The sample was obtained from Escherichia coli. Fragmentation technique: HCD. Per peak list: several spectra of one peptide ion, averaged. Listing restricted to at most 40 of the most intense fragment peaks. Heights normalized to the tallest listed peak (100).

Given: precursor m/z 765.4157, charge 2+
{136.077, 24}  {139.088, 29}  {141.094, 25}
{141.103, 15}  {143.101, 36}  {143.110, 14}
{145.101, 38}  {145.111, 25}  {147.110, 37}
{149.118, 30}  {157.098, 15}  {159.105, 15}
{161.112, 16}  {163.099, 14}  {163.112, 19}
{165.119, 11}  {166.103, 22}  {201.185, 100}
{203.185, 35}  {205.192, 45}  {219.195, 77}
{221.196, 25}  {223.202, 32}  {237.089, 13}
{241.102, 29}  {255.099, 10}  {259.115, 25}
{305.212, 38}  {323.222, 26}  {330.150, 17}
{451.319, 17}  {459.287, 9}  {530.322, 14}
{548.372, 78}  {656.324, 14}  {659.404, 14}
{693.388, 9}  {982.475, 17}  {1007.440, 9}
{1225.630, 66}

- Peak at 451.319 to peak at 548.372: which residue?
  For a gap of 97.053, the match is proline (P), with residue mass 97.053.

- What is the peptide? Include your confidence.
  [iTRAQ8plex]-PGAYC[Carbamidomethyl]EPK[iTRAQ8plex] (99%)

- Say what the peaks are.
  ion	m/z
y1	451.319
y2	548.372
b2	459.287
b3	530.322
b4	693.388
y3-H2O	659.404
imm Y	136.077
tag ion	305.212

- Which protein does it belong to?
  Aconitate hydratase B (acnB, P36683), residues 400 to 407.

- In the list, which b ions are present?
  b2, b3 and b4.